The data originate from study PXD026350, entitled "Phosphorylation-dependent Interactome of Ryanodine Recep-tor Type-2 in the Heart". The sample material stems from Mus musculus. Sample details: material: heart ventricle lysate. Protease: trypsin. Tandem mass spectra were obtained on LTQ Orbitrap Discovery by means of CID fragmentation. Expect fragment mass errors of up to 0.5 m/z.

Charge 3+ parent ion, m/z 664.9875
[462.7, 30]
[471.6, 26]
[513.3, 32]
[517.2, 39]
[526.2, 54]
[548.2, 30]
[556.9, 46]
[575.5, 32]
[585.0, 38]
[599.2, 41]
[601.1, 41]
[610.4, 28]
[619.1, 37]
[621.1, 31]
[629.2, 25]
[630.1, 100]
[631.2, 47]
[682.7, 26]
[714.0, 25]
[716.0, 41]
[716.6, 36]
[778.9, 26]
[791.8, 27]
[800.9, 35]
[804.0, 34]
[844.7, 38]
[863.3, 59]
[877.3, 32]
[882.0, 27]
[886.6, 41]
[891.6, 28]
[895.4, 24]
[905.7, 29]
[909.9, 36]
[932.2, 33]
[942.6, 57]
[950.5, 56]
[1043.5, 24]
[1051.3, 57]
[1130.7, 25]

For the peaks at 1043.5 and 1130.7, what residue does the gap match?
The difference is 87.2, which corresponds to serine (S), residue mass 87.0.

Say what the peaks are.
mz,ion
863.3,y7+
1051.3,y9+
942.6,b9+
950.5,y8+
526.2,y9++
844.7,b15++
909.9,y16++
610.4,y11-H2O++
471.6,b9++
1130.7,b11+
895.4,b16++
1043.5,b10+

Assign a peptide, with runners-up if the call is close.
SSSLRQPSVTSM[Oxidation]TM[Oxidation]YTGK 0.99